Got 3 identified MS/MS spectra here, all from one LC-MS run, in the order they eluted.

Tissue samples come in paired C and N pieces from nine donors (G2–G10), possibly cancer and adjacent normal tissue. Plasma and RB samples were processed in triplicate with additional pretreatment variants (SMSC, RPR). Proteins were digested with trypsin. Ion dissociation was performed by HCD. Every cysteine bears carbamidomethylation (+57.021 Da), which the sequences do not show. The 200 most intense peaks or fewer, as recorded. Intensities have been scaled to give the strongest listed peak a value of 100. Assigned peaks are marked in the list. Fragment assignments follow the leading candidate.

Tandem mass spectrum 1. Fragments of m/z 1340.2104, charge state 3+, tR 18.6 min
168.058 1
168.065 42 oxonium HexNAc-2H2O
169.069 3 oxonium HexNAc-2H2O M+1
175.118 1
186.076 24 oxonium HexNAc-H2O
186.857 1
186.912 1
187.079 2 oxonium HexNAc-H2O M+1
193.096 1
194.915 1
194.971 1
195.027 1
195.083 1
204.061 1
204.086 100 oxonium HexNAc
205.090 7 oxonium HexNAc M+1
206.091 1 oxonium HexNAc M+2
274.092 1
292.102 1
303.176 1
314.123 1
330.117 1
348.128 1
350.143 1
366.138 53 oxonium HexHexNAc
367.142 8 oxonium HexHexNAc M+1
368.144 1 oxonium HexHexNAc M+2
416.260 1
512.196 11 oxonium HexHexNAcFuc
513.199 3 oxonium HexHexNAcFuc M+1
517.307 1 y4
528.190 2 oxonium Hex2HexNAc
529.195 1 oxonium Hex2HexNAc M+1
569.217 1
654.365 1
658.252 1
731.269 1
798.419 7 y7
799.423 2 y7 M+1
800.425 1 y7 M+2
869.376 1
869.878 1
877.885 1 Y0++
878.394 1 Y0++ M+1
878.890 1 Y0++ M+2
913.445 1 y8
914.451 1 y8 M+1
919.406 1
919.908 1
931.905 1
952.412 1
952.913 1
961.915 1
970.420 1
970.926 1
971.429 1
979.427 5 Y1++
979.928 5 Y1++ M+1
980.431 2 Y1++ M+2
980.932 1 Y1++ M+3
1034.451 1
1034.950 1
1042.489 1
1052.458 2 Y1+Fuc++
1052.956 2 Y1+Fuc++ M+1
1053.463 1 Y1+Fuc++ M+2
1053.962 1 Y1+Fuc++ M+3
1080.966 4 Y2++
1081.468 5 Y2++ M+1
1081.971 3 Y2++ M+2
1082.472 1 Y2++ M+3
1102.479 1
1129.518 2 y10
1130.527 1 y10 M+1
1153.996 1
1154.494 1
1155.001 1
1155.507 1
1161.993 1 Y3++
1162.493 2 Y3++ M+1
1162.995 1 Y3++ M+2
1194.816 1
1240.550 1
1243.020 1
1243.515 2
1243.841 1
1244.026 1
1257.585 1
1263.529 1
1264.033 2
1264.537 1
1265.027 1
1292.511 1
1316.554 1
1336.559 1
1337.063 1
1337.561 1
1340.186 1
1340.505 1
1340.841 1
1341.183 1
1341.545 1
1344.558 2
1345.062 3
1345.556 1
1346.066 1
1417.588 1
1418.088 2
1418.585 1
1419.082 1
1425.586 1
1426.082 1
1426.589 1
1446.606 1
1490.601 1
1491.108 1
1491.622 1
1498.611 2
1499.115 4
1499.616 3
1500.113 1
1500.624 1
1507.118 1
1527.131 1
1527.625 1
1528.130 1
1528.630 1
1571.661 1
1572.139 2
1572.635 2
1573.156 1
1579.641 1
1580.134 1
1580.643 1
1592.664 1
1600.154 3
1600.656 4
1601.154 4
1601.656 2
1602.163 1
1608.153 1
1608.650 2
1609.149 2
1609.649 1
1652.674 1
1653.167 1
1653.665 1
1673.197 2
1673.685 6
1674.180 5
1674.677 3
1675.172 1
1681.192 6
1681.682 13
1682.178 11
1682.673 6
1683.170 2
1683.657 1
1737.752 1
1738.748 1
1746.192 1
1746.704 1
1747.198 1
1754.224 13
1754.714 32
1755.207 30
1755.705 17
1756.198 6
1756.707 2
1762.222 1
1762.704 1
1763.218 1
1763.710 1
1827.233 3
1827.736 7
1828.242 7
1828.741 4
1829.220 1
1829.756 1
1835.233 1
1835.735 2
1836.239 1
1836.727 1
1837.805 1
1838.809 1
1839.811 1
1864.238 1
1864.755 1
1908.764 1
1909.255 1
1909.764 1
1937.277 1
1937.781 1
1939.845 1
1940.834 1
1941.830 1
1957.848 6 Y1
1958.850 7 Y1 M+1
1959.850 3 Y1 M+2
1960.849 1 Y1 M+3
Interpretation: GYYNQSEDGSHTLQR, glycosylated (about 2264 Da of glycan, composition uncertain)
How sure: 90%
Alternatives: nothing close
Neutral mass: 4017.609 Da

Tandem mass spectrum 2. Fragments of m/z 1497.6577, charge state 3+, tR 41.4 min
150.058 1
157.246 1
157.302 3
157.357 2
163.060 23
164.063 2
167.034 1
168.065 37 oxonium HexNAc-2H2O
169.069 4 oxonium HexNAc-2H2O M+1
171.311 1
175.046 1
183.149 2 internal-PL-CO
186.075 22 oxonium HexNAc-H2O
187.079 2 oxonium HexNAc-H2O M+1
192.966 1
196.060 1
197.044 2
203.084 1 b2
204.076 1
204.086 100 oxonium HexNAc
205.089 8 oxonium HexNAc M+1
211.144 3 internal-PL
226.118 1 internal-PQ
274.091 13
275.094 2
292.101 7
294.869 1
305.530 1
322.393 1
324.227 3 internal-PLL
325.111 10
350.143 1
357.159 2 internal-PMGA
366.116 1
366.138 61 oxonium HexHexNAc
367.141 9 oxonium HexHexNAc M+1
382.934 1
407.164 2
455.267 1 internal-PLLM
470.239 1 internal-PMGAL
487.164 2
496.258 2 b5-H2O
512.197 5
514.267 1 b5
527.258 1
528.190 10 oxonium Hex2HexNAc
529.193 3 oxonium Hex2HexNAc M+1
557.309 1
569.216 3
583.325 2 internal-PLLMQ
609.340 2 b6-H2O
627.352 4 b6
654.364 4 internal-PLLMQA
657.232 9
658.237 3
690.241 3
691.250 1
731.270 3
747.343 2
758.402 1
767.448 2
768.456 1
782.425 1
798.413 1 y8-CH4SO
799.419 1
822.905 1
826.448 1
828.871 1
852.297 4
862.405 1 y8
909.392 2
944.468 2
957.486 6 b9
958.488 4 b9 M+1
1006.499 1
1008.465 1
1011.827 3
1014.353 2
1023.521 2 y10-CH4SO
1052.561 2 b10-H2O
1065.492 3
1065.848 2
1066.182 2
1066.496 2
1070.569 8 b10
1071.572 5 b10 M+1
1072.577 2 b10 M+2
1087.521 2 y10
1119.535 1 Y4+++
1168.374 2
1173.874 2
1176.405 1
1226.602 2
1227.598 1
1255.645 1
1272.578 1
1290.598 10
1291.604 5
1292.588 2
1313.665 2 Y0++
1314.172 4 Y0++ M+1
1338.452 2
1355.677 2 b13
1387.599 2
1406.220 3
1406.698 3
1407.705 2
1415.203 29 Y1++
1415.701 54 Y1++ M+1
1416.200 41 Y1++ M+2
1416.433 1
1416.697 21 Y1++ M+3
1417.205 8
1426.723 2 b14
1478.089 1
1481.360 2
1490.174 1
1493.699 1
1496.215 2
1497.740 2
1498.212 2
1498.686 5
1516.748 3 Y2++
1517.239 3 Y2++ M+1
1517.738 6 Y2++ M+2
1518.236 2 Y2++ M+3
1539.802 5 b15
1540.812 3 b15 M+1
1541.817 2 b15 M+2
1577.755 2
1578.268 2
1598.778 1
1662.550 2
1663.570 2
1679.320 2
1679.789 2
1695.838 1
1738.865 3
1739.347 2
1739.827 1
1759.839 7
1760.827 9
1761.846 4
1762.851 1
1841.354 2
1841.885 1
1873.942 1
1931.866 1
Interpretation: MATPLLMQALPMGALPQGPM[+15.9949]QNATK plus an N-glycan near 1865 Da; its composition is open
How sure: 90%
Alternatives: nothing close
Neutral mass: 4489.951 Da

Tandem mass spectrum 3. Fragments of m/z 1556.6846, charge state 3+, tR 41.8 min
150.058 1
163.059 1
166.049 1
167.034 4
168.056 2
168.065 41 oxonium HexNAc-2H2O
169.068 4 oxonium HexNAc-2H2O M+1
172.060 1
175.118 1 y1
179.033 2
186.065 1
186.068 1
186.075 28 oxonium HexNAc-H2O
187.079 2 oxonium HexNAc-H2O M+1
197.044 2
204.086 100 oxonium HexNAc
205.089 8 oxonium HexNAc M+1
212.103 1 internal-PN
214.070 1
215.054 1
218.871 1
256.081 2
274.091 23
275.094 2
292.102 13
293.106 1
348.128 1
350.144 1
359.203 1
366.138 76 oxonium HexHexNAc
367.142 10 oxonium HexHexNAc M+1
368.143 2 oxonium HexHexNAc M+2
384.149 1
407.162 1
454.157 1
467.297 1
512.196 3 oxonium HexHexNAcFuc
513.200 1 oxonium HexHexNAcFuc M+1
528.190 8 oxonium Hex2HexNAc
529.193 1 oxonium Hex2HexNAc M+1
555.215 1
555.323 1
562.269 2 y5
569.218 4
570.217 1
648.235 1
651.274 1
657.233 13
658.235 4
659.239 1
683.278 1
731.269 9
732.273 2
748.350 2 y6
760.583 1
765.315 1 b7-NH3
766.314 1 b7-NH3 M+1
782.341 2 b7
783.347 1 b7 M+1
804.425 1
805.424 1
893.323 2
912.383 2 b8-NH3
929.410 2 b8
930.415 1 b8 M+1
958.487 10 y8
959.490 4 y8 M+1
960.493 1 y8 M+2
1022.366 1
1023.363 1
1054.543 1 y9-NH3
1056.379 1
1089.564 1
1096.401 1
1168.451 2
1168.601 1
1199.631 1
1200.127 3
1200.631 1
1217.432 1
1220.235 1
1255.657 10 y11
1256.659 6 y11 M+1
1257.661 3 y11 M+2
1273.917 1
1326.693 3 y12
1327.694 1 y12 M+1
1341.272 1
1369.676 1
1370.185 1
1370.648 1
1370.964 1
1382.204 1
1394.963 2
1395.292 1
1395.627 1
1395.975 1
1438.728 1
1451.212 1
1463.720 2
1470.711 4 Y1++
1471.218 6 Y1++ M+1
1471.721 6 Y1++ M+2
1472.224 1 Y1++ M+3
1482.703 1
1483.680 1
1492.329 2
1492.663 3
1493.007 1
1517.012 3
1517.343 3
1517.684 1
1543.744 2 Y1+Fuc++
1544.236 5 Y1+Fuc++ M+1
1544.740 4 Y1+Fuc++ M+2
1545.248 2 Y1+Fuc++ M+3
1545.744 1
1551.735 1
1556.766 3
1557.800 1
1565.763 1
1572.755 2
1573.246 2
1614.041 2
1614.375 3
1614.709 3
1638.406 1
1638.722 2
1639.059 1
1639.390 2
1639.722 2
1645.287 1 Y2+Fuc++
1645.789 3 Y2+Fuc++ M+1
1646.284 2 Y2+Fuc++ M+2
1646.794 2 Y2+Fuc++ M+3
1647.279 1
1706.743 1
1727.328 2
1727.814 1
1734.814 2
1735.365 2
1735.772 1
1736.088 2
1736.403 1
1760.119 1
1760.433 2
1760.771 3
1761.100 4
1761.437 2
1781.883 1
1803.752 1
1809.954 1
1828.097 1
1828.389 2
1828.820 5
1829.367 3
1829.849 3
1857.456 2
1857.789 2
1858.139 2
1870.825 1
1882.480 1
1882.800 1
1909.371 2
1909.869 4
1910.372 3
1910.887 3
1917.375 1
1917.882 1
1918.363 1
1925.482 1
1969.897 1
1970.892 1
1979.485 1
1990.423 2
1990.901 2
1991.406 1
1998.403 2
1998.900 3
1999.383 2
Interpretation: NPNNDQVFPNGTLAPSIPIWGGSWR with an N-glycan of about 1931 Da, composition not settled
How sure: 90%
Alternatives: nothing close
Neutral mass: 4667.032 Da